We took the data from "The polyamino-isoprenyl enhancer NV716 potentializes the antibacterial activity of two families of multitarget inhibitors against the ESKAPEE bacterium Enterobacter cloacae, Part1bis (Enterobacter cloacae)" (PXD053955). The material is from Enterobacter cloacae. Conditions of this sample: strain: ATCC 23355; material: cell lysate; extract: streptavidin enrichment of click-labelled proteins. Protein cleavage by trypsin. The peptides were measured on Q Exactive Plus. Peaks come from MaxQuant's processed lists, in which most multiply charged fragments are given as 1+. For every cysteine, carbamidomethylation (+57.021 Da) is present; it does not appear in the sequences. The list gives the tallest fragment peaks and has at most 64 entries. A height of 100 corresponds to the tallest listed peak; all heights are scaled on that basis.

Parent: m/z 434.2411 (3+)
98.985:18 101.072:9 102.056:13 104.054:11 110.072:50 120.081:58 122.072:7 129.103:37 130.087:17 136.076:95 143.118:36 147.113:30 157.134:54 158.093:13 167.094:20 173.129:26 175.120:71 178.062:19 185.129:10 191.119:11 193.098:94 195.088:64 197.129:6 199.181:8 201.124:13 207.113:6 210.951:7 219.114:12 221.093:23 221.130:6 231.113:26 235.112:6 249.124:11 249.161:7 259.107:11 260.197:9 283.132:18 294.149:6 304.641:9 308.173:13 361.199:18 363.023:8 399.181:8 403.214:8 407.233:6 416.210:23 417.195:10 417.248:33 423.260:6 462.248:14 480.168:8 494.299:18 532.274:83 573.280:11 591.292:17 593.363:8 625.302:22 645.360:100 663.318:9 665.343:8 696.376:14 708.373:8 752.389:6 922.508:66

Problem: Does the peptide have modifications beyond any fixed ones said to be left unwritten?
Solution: The answer is no.

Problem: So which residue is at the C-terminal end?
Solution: K, lysine.

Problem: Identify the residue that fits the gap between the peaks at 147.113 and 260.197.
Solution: Gap 113.084: leucine or isoleucine (L/I), residue mass 113.084.

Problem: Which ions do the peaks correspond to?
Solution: immonium M (104.054), immonium H (110.072), y(1)-18 (129.103), y(1)-17 (130.087), immonium Y (136.076), y(1) (147.113), a(2) (157.134), b(2) (185.129), y(2) (260.197), internal LGH (308.173), b(4)-18 (361.199), y(3) (423.260), y(4) (494.299), y(5) (593.363), internal PTMVAY (663.318), y(8) (922.508)

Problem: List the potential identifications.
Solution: ALGHPTMVAYLK
Conf.: almost certain

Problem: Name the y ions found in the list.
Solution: y1, y2, y3, y4, y5 and y8.

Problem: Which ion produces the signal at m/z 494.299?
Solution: m/z 494.299 is due to y(4), that is, the last 4 residues (AYLK), charge 1+.

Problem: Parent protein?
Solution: Alpha-amylase family glycosyl hydrolase (P3S46_01665, A0AAW6NHV8), residues 154 to 165; it is shared, with other genes numbering 1.